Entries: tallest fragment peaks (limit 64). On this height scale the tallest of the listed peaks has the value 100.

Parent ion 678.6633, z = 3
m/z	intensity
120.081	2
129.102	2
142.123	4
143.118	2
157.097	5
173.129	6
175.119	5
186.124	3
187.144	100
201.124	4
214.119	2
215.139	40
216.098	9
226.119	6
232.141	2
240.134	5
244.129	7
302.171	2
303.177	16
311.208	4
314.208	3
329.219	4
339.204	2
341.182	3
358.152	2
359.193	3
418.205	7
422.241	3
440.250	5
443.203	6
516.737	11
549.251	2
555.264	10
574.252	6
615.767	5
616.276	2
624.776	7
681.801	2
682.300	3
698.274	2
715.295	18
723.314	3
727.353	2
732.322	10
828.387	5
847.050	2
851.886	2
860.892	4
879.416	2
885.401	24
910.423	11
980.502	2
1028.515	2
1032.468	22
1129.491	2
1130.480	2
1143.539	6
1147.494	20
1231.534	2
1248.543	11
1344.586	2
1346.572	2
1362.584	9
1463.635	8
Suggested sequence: TIVGSITNTN(deam)FGIC(cam)HDAGR, firm
Formula: C85H136N26O30S; Precursor mass error: +2.2 ppm; Matched intensity: 87%; Cleavages seen: 15 of 18; Order not fixed by the main ion series: T1-I2, G4-I6
Annotated peaks:
- a2, 187.144
- b2, 215.139
- y8, 885.401
- y9, 1032.468
- y10, 1147.494
- y6, 715.295
- y3, 303.177
- y9^2, 516.737
- y11, 1248.543
- y17^2, 910.423
- y13^2, 732.322
- y5, 555.264
- internal TN, 216.098
- y12, 1362.584
- y13, 1463.635
- internal VGS, 244.129
- y4, 418.205
- y11^2, 624.776
- y10^2, 574.252
- internal SI-CO, 173.129
- y8^2, 443.203
- internal VGS-H2O, 226.119
- y7, 828.387
- y11-H2O^2, 615.767
- y1, 175.119
- b5-H2O, 440.250
- internal VG, 157.097
- internal SI, 201.124
- y16^2, 860.892
- y13-H2O^2, 723.314
- internal GSIT, 359.193
- y12^2 13C, 682.300
- b3, 314.208
- y16-H2O^2, 851.886
- internal SIT, 302.171
- imm F, 120.081
- y2, 232.141
- y6^2, 358.152
- internal VG-CO, 129.102
- y6-NH3, 698.274
- y12^2, 681.801
- y10-H2O, 1129.491
- y12-H2O, 1344.586

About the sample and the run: Sample origin: Homo sapiens. Conditions of this sample: clinical group: histologically normal; time: adult; material: pancreas; extract: basic reversed-phase peptide fractionation; method: basic reversed-phase fractionation, LTQ Orbitrap Elite; fraction: 16. Proteolytic enzyme: trypsin. Precursor fragmentation: HCD.